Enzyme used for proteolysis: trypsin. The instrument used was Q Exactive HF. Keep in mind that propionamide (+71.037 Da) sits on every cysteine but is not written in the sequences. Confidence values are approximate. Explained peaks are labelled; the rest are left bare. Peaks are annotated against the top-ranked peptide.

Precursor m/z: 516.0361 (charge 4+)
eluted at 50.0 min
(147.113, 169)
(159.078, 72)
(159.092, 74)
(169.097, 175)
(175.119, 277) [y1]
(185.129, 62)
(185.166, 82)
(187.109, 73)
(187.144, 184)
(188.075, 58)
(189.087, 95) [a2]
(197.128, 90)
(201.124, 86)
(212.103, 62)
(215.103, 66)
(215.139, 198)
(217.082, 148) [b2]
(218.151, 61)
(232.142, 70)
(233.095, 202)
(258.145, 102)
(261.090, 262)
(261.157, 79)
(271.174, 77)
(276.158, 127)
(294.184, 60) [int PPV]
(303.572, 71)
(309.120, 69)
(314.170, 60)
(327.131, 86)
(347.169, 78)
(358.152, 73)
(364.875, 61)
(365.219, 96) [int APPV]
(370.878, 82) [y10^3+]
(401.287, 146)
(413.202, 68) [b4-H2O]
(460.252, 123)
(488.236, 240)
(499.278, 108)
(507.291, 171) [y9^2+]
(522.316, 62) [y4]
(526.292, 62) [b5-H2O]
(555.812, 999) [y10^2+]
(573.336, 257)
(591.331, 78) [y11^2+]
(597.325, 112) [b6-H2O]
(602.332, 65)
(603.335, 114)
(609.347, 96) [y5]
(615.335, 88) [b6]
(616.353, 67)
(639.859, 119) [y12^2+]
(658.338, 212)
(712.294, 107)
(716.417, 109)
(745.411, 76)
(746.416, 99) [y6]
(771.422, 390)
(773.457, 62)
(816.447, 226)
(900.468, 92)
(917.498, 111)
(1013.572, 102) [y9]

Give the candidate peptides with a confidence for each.
SELTLAPAPAPPVAHSPLHR, very strong
Probably co-isolated: EGASILLDGR (2+), giving 232.14 = y2 | 347.17 = y3 | 460.25 = y4 | 573.34 = y5 | 773.46 = y7